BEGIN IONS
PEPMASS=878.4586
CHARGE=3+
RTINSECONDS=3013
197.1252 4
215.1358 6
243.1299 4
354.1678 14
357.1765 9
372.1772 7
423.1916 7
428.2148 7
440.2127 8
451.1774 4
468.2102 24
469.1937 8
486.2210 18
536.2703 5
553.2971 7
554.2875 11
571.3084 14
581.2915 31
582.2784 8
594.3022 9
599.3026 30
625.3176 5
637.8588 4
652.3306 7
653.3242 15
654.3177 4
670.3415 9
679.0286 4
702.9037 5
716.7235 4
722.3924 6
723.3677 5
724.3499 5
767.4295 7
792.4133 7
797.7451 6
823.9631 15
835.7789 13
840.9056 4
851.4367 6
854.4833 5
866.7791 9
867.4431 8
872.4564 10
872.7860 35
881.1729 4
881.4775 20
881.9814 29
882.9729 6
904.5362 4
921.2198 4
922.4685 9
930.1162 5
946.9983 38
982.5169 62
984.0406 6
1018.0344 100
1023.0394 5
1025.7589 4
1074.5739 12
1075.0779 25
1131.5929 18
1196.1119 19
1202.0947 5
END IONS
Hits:
1) ELENLAAMDLELQKIAEKFSQRG [near certain]
Monoisotopic mass: 2632.3531 Da; Cleavages seen: 14 of 22; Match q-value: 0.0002; From protein: Secretogranin-1 (Chgb, P16014); Observed mass: 2632.354 Da; Residues whose order the peaks leave open: E1-L2, L12-I15, F19-G23
Fragment ions: 215.1358 a2, 243.1299 b2, 354.1678 b3-H2O, 357.1765 int(LEN), 372.1772 b3, 428.2148 int(ENLA), 468.2102 b4-H2O, 469.1937 b4-NH3, 486.2210 b4, 571.3084 a5, 581.2915 b5-H2O, 582.2784 b5-NH3, 594.3022 y5, 599.3026 b5, 652.3306 b6-H2O, 653.3242 b6-NH3, 670.3415 b6, 702.9037 y12++, 722.3924 y6, 723.3677 b7-H2O, 724.3499 b7-NH3, 767.4295 y13++, 797.7451 y21+++, 823.9631 y14++, 851.4367 y7, 872.4564 parent-H2O+++, 872.7860 parent-NH3+++, 881.4775 y15++, 881.9814 y15++ isotope, 882.9729 b16-H2O++, 922.4685 y8, 946.9983 y16++, 982.5169 y17++, 1018.0344 y18++, 1074.5739 y19++, 1075.0779 y19++ isotope, 1131.5929 y20++, 1196.1119 y21++

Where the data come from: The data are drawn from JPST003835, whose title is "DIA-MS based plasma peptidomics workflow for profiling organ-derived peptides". Organism: Mus musculus. Recorded for this sample: material: cerebellum; extract: endogenous peptide extract. No enzymatic digestion preceded the measurement of these peptides. For these measurements the instrument was timsTOF HT.